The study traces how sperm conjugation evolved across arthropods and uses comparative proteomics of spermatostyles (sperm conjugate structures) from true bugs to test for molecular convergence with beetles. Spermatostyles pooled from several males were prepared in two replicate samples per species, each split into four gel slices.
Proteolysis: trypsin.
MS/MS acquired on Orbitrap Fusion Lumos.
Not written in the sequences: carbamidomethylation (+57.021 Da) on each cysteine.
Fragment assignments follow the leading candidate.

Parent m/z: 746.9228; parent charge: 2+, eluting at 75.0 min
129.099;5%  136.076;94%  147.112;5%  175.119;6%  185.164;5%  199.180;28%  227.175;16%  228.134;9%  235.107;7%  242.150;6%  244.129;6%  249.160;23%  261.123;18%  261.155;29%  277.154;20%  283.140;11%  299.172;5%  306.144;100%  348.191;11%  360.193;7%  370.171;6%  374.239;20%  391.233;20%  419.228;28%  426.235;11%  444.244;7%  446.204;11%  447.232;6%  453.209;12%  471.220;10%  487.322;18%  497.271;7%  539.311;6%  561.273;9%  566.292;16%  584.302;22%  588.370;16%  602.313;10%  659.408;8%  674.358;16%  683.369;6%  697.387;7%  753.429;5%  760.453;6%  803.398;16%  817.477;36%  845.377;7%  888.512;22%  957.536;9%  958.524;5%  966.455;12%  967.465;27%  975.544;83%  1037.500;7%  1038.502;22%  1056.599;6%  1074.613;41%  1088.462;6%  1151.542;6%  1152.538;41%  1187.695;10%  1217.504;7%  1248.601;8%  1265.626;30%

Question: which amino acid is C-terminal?
Lysine, symbol K.

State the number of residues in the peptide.
The peptide is 15 residues long.

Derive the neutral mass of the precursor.
(m/z − 1.00728) × 2 = 1491.831 Da.

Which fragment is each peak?
  147.11 y1
  261.16 y2
  374.24 y3
  487.32 y4
  588.37 y5
  659.41 y6
  760.45 y7
  817.48 y8
  888.51 y9
  975.54 y10
  1074.61 y11
  1187.70 y12
  306.14 b3
  419.23 b4
  244.13 y2-NH3
  957.54 y10-H2O
  958.52 y10-NH3
  1056.60 y11-H2O
  391.23 a4
  199.18 internal LI-CO
  227.18 internal LI
  228.13 internal IN
  235.11 internal AY
  249.16 internal YL-CO
  277.15 internal YL
  348.19 internal AYL
  136.08 Y immonium

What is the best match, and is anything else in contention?
1. AAYLVSAGTATLINK (0.99)

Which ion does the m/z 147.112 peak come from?
The signal at m/z 147.112 is annotated y1: the last residue (K), charge 1+.

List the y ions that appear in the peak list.
y1, y2, y3, y4, y5, y6, y7, y8, y9, y10, y11 and y12.

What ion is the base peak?
What appears at m/z 306.144 is b3, namely the first 3 residues (AAY), charge 1+.

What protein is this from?
Phosphotransferase (g.27757, A0A1B6F4G1, Cuerna arida), residues 409 to 423; the same sequence is also encoded elsewhere (other genes: 3).